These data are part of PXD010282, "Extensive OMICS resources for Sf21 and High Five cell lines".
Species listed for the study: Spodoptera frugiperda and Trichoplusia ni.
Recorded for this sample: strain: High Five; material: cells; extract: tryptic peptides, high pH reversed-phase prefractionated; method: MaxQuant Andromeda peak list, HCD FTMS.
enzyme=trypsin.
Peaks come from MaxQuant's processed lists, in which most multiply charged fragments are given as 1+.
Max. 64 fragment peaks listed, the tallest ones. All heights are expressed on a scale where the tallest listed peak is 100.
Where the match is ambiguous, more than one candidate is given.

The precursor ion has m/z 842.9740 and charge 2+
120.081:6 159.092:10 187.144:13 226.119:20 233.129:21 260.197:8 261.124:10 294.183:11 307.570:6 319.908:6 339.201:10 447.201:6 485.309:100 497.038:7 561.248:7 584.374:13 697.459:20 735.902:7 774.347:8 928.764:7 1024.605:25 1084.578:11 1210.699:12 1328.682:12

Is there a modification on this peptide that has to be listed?
Modifications to report: none.

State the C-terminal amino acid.
K, lysine.

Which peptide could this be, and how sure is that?
#1 TLPYWNNVIVPQIK	99%

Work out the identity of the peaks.
imm W at 159.09, a2+ at 187.14, PQ internal at 226.12, PY-CO internal at 233.13, y2+ at 260.20, PY internal at 261.12, b3-H2O+ at 294.18, PQI internal at 339.20, PYW internal at 447.20, y4+ at 485.31, PYWN internal at 561.25, y5+ at 584.37, y6+ at 697.46, y12++ at 735.90, y9+ at 1024.61, y10+ at 1210.70

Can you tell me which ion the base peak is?
Ion y4+ is the peak at m/z 485.309: the last 4 residues (PQIK), charge 1+.